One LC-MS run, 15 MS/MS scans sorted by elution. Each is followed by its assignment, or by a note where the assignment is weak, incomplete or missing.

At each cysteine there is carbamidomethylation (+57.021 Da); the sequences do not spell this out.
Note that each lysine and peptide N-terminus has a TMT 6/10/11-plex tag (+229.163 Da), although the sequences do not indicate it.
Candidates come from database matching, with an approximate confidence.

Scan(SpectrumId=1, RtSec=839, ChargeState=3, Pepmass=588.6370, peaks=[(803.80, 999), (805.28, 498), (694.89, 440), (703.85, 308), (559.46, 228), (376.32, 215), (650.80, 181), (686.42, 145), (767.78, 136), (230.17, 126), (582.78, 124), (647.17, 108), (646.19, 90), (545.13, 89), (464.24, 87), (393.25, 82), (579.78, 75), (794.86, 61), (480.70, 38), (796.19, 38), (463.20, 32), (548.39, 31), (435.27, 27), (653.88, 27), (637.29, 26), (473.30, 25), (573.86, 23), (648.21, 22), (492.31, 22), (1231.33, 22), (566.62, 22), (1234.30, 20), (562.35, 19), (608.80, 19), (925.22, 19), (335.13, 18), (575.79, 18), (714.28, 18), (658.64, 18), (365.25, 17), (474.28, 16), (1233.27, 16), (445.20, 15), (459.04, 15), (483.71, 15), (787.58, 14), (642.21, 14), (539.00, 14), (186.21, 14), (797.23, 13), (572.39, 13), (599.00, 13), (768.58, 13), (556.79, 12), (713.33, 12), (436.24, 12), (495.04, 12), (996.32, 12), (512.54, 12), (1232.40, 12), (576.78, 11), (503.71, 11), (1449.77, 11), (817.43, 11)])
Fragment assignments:
694.89	b11(2+)
559.46	b8(2+)
376.32	y1
650.80	y10(2+)
686.42	y11(2+)
582.78	precursor-H2O(3+)
464.24	b2
393.25	b1
548.39	y3
435.27	y6(2+)
637.29	b10(2+)
473.30	y2-H2O
573.86	y8(2+)
492.31	y7(2+)
Peptide matches:
#1 YAPGYNAEVGDK and a sodium ion in place of a proton (+21.982 Da), position not fixed by the fragments, 0.90
Protein match: NADH dehydrogenase [ubiquinone] 1 alpha subcomplex subunit 10, mitochondrial (Ndufa10, Q99LC3)

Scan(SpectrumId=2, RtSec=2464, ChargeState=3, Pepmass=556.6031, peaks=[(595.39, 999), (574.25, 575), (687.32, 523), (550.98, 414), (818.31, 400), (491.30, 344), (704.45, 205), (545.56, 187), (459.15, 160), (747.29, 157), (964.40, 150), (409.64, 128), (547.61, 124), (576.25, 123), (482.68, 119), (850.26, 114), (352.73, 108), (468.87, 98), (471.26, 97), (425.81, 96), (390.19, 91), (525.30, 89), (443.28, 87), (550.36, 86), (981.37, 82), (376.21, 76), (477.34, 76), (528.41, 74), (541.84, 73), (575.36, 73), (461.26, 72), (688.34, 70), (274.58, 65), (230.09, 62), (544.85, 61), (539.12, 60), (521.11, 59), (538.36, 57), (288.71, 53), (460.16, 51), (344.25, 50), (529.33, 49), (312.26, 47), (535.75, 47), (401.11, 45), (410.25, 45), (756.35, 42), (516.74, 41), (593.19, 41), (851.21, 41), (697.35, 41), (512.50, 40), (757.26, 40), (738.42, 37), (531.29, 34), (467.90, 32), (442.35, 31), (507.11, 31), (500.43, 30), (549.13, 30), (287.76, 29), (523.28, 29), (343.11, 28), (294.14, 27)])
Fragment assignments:
574.25	y4
687.32	y5
818.31	b4
491.30	b5(2+)
459.15	y3
747.29	b9(2+)
964.40	y7
409.64	b4(2+)
547.61	b6(2+)
576.25	b2
850.26	y6
352.73	b3(2+)
425.81	y6(2+)
390.19	b1
981.37	b5
575.36	y4 isotope
688.34	y5 isotope
460.16	y3 isotope
344.25	y5(2+)
312.26	y2
851.21	y6 isotope
294.14	y2-H2O
Peptide matches:
#1 CWQNYLDFHR, 0.99
Matched intensity: 47% | Protein match: Cytochrome c oxidase subunit 6B1 (Cox6b1, P56391) | Specificity: one end was not made by the enzyme

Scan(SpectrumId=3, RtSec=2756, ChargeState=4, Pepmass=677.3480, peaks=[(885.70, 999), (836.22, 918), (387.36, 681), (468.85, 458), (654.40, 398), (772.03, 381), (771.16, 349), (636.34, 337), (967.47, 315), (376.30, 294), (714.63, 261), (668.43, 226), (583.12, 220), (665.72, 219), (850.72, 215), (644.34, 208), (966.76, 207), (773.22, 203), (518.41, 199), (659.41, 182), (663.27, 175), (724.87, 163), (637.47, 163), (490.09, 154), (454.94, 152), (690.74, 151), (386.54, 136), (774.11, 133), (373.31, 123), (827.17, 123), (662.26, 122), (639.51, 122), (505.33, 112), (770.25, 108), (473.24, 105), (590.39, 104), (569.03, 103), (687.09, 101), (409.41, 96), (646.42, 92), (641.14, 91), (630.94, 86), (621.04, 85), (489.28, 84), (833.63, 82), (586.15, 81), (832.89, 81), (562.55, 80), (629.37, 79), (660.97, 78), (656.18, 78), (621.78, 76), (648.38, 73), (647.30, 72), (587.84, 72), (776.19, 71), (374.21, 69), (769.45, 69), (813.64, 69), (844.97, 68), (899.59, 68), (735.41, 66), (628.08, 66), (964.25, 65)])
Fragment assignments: none
Peptide matches: unidentified

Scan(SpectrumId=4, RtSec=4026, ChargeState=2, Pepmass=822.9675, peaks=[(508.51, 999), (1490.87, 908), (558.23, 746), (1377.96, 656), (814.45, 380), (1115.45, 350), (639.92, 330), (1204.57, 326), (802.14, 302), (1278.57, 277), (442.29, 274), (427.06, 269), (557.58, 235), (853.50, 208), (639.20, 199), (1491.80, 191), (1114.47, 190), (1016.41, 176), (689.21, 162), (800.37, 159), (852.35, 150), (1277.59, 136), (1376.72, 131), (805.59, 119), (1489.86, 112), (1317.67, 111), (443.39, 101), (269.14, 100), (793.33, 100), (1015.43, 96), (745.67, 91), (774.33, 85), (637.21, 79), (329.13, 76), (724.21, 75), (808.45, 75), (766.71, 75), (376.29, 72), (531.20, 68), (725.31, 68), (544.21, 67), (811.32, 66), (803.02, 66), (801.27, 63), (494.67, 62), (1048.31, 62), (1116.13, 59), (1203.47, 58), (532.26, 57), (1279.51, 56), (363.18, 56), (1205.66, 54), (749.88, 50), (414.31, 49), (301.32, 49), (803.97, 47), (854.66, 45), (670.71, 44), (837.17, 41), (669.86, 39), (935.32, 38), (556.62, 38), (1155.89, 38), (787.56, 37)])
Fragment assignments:
442.29	b2
1114.47	b8
852.35	b6
1277.59	b9
1376.72	b10
1489.86	b11
443.39	b2 isotope
269.14	y2
793.33	y6
1015.43	b7
329.13	b1
724.21	b5
531.20	y4
1203.47	y10
414.31	a2
301.32	a1
Peptide matches:
#1 VLPGQQYVYVLH, 0.90
Matched intensity: 17% | Protein match: Ceruloplasmin (Cp, Q61147) | Specificity: one end was not made by the enzyme

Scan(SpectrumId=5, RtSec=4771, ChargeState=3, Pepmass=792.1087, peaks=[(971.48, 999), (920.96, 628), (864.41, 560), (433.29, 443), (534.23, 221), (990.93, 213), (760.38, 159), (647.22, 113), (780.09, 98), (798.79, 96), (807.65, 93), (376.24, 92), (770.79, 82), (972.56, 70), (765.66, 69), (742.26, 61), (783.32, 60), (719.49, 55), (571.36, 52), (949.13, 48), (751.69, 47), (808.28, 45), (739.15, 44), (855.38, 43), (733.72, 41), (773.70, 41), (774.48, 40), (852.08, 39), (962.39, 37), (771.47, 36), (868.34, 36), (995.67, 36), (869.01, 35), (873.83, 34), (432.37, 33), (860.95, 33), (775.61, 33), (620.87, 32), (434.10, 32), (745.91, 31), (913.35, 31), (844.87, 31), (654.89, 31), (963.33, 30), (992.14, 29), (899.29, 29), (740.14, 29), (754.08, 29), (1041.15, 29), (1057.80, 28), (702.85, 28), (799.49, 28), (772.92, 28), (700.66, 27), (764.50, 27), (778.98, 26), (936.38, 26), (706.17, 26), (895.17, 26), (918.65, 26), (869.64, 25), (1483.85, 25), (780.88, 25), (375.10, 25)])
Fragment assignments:
971.48	b16(2+)
920.96	b15(2+)
864.41	b14(2+)
433.29	y2
534.23	y3
990.93	b17-H2O(2+)
760.38	y5
647.22	y4
798.79	b13-H2O(2+)
807.65	b13(2+)
376.24	y1
571.36	b3
868.34	b6
434.10	y2 isotope
754.08	y12(2+)
Peptide matches:
#1 IDLPAENSN(deam)SETIIITGK, 0.55
#2 IDLPAEN(deam)SNSETIIITGK, 0.40
The doubt is over which residue is modified.
Protein match: Vigilin (Hdlbp, Q8VDJ3)

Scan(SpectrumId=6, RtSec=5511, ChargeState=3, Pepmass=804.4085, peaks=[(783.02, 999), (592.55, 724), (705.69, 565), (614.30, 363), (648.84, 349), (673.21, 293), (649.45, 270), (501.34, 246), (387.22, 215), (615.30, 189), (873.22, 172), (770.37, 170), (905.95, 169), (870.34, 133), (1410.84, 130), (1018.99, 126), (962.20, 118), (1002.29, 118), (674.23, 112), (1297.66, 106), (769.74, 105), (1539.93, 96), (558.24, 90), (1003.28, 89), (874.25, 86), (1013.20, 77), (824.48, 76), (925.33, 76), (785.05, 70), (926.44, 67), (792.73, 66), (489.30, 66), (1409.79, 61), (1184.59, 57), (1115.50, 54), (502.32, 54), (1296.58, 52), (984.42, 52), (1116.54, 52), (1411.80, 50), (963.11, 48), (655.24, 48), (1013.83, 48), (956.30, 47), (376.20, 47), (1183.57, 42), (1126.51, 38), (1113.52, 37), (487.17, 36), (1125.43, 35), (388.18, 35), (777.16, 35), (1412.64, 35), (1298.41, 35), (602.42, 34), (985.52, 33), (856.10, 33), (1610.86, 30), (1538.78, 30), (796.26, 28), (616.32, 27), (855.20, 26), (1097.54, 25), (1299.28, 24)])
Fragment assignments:
592.55	b9(2+)
705.69	b11(2+)
614.30	b4
648.84	b10(2+)
673.21	y6
501.34	b3 or y4
387.22	y3
615.30	b4 isotope
873.22	y8
770.37	b12(2+)
870.34	b14(2+)
1002.29	y9
674.23	y6 isotope
558.24	y5
1003.28	y9 isotope
874.25	y8 isotope
1013.20	b17(2+)
824.48	b6
1409.79	b11
1115.50	y10
1296.58	b10
655.24	y6-H2O
1183.57	b9
388.18	y3 isotope
1538.78	b12
1097.54	y10-H2O
Peptide matches:
#1 DVGLPLCQALLEAEN(deam)GNPDR, 0.55
#2 DVGLPLCQALLEAENGN(deam)PDR, 0.40
The doubt is over which residue is modified.
Protein match: Tetratricopeptide repeat protein 38 (Ttc38, A3KMP2)

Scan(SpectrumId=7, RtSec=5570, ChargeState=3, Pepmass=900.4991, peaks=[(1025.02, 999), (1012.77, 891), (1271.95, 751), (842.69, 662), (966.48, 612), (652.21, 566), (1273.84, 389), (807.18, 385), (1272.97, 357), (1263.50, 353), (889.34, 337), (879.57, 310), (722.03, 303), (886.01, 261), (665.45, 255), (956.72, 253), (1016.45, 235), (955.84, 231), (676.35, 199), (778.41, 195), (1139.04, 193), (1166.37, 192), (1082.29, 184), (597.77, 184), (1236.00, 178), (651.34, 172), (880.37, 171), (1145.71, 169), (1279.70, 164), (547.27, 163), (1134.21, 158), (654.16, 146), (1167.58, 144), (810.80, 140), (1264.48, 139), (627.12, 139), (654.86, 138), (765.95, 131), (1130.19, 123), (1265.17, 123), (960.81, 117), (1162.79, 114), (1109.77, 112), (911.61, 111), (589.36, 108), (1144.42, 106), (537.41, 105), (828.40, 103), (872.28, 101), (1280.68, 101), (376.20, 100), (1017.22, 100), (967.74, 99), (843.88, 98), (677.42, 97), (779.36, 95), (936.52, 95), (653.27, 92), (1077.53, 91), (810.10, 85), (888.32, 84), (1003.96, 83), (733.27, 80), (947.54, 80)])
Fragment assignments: none
Peptide matches: no reliable match

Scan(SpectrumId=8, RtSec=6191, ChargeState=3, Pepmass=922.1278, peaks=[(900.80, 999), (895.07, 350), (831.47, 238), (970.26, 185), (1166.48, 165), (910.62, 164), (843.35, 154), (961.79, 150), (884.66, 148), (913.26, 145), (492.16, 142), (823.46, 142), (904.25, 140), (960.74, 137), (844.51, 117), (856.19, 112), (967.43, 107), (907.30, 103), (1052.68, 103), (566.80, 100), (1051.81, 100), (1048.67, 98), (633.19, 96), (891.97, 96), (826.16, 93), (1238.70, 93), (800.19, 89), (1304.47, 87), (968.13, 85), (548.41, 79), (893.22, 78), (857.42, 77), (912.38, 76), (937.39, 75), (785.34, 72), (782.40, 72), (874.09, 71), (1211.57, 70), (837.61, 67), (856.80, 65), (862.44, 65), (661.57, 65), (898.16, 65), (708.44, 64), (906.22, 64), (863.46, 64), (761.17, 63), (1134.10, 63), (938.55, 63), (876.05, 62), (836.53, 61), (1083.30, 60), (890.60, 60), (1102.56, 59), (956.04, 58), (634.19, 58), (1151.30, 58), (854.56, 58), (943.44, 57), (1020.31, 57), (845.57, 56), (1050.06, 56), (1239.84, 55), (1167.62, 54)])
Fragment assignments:
1166.48	y10
884.66	b13(2+)
913.26	b14(2+)
492.16	b2
856.19	b12(2+)
1052.68	y9
1238.70	b19(2+)
708.44	b4
1167.62	y10 isotope
Peptide matches:
#1 FDTDVELTYFHNGGILNYM(ox)IR selected as M+1, 0.40
#2 another sequence or form, 0.60

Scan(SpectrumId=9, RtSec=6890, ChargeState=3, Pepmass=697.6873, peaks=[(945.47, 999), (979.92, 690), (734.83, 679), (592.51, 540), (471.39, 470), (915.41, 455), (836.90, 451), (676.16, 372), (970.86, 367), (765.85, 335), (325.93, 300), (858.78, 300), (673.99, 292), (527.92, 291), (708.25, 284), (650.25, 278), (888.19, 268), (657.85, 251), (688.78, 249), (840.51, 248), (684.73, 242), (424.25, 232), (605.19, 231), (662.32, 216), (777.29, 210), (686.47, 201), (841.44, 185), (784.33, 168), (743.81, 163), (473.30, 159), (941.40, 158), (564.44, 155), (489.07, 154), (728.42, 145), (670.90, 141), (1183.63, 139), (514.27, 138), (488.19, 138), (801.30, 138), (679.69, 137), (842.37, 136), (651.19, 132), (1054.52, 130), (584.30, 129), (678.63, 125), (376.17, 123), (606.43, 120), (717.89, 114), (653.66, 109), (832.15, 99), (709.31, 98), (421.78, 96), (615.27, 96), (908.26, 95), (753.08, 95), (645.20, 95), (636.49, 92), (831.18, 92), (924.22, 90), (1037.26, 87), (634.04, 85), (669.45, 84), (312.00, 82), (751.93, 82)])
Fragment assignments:
979.92	b17(2+)
734.83	b13-H2O(2+)
592.51	b10(2+)
471.39	b8(2+)
915.41	b16(2+)
676.16	y6
970.86	b17-H2O(2+)
858.78	b15(2+)
527.92	b9(2+)
657.85	b11(2+)
605.19	y5
777.29	y7
743.81	b13(2+)
941.40	b8
728.42	b6
1183.63	b10
514.27	b4
801.30	b14(2+)
1054.52	b9
615.27	b5
908.26	y8
1037.26	y9
Peptide matches:
#1 GAGVTLNVLEMTADDLEN, 0.90
Matched intensity: 44% | Specificity: one end was not made by the enzyme

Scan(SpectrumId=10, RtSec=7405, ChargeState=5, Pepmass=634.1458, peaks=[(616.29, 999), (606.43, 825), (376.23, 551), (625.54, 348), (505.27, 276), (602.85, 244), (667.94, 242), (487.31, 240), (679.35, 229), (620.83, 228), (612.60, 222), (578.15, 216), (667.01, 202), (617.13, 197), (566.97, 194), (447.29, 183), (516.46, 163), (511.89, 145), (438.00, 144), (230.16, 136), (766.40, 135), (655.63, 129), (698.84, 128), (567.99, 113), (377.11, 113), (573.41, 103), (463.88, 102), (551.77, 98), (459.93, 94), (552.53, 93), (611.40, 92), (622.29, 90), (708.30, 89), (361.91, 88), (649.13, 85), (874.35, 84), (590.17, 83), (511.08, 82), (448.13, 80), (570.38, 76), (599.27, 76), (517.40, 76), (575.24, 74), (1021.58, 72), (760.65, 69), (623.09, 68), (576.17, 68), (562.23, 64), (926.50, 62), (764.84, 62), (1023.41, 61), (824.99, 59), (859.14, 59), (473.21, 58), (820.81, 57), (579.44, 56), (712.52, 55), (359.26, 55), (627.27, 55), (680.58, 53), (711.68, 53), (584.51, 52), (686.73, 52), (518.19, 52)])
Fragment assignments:
376.23	y1
667.01	y10(2+)
566.97	y8(2+)
447.29	y2
377.11	y1 isotope
459.93	y6(2+)
361.91	y4(2+)
874.35	b6
575.24	y3
1021.58	b7
859.14	b15-H2O(2+)
359.26	y1-NH3
Peptide matches:
#1 VIDVFAM(ox)PQSGTGVSVEAVDPVFQAK selected as M+1, 0.85
#2 another sequence or form, 0.15
Matched intensity: 19% | Protein match: 26S proteasome non-ATPase regulatory subunit 14 (Psmd14, O35593)

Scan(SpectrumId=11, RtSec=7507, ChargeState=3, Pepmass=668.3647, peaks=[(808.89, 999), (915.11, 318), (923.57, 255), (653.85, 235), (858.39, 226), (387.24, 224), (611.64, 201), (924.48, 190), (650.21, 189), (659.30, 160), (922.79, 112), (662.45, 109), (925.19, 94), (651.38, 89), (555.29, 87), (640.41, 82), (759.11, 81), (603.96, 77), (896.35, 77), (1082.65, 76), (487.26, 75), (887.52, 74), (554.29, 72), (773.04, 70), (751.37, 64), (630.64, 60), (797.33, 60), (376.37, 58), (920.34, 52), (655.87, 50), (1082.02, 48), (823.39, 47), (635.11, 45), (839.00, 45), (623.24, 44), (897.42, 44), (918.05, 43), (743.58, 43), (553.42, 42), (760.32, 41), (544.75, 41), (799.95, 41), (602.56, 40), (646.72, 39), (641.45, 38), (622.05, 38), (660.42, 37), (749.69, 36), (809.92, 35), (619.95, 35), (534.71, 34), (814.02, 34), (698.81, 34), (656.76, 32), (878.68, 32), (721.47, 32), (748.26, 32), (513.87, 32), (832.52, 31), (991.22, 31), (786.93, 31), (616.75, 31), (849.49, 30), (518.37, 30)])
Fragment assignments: none
Peptide matches: not identified

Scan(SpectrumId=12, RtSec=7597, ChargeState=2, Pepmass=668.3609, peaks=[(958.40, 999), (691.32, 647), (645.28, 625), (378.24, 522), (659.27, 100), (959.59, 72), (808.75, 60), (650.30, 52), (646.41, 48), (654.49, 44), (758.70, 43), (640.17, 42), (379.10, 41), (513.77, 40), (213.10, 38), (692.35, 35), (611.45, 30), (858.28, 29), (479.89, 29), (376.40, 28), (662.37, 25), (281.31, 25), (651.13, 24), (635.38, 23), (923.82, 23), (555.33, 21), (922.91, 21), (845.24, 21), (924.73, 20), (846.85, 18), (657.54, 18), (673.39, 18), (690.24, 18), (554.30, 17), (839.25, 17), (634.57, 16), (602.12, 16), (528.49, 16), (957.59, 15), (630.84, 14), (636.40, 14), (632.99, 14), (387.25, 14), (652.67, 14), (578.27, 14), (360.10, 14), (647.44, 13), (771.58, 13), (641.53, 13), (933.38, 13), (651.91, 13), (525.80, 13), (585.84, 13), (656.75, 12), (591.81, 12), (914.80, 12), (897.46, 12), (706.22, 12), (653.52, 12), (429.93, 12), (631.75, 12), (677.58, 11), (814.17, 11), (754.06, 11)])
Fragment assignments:
958.40	b7
691.32	b4
645.28	y6
378.24	y3
659.27	precursor-H2O(2+)
959.59	b7 isotope
646.41	y6 isotope
379.10	y3 isotope
692.35	b4 isotope
281.31	y2
Peptide matches:
#1 NFSLPGLPDF, 0.98
Matched intensity: 74% | Protein match: Serine hydroxymethyltransferase, cytosolic (Shmt1, P50431) | Specificity: one end was not made by the enzyme

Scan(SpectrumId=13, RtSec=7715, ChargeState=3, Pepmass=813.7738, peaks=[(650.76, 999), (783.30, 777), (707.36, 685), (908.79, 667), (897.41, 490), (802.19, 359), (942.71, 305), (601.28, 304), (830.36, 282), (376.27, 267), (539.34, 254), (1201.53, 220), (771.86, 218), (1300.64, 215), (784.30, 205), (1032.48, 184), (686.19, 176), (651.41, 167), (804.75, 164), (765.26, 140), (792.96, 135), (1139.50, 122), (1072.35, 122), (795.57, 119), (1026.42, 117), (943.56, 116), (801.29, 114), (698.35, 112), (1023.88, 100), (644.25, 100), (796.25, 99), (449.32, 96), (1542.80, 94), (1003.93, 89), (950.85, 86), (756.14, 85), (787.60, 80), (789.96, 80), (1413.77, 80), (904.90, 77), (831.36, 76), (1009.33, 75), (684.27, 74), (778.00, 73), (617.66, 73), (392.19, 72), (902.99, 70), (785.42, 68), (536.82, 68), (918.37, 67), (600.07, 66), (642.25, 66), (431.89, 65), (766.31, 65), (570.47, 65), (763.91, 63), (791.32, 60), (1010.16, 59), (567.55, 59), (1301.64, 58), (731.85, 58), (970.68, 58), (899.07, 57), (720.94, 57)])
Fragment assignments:
650.76	b10(2+)
783.30	y4
707.36	b11(2+)
897.41	y5
601.28	b9(2+)
830.36	b6
376.27	y1
539.34	y2
1201.53	b9
771.86	b12(2+)
1300.64	b10
784.30	y4 isotope
1032.48	b16(2+)
686.19	y3
765.26	y4-H2O
1139.50	y7
1072.35	b8
1026.42	y6
698.35	b11-H2O(2+)
644.25	b4
449.32	y5(2+)
1542.80	b12
950.85	b15(2+)
1413.77	b11
831.36	b6 isotope
684.27	y9(2+)
392.19	y4(2+)
536.82	b8(2+)
570.47	y7(2+)
1301.64	b10 isotope
Peptide matches:
#1 SDVLN(deam)ALEEVIENPFYK, 0.95
Matched intensity: 63%

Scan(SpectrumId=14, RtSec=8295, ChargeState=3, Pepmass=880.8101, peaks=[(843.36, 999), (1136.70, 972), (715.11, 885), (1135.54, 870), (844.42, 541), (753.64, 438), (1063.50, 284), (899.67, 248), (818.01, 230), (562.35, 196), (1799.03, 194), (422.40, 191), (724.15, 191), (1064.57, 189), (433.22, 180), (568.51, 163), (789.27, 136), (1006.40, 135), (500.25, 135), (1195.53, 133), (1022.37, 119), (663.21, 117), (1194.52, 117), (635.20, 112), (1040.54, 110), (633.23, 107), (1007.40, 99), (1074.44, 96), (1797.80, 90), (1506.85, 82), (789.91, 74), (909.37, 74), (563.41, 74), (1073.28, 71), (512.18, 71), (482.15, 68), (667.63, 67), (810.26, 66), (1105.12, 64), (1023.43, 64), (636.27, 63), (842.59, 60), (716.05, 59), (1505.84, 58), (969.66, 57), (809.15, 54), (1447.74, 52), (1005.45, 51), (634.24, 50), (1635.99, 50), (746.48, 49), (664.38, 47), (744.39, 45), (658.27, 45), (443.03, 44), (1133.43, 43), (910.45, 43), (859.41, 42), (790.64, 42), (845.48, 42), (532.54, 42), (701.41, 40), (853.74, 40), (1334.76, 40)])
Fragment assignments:
843.36	y6
715.11	b10-H2O(2+)
1135.54	b7
844.42	y6 isotope
753.64	y12(2+)
1063.50	y8
899.67	b13(2+)
818.01	b12(2+)
562.35	y3
422.40	y6(2+)
724.15	b10(2+)
1064.57	y8 isotope
433.22	y2
789.27	b11(2+)
1006.40	y7
1022.37	b6
663.21	a4
1194.52	y9
1040.54	b16(2+)
633.23	y4
1007.40	y7 isotope
1797.80	b13
909.37	b5
563.41	y3 isotope
1023.43	b6 isotope
1505.84	y12
1005.45	b6-NH3
746.48	y5
744.39	y12-H2O(2+)
658.27	b9-H2O(2+)
910.45	b5 isotope
Peptide matches:
#1 QEFGW(diox)IIPTLMGYPLAEGK, 0.85
#2 another sequence or form, 0.15
Matched intensity: 68% | Protein match: Carboxylesterase 1D (Ces1d, Q8VCT4)

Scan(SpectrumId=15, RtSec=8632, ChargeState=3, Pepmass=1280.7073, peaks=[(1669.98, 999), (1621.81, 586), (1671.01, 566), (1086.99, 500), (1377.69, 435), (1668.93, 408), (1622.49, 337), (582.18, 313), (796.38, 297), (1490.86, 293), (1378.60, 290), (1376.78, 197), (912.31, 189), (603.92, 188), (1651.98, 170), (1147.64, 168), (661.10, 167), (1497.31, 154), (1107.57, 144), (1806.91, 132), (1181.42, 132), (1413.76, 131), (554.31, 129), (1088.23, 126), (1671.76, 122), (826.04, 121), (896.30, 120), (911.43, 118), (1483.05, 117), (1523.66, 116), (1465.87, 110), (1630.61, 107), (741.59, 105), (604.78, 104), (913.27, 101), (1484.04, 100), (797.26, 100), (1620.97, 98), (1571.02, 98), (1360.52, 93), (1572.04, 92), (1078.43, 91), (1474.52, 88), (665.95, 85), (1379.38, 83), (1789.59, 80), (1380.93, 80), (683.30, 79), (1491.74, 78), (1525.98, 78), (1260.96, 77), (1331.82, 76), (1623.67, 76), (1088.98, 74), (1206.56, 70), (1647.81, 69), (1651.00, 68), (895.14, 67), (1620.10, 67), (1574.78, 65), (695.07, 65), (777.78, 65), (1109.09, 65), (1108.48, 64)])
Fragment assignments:
1086.99	y21(2+)
1668.93	b14
582.18	y5
796.38	y7
1376.78	y13
603.92	b10(2+)
1107.57	b9
554.31	b9(2+)
911.43	b7
797.26	y7 isotope
1620.97	b30-H2O(2+)
683.30	b5-H2O
1260.96	y24(2+)
1206.56	b10
1651.00	b14-H2O
895.14	y17(2+)
1108.48	b9 isotope
Peptide matches:
#1 VADVSPIPVVLYSVPANTGLELPVDAVVTLSQHPN, 0.90
Matched intensity: 28% | Protein match: 4-hydroxy-2-oxoglutarate aldolase, mitochondrial (Hoga1, Q9DCU9) | Specificity: one end was not made by the enzyme

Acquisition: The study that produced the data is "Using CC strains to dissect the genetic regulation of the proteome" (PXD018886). Species of origin: Mus musculus. The sample: material: liver; strain: Collaborative Cross inbred strains (mixed); mixed: 10 Collaborative Cross mice of both sexes plus pooled reference channel. The digestion used trypsin. Instrument and fragmentation method: Orbitrap Fusion Lumos, CID. Expect fragment mass errors of up to 0.5 m/z.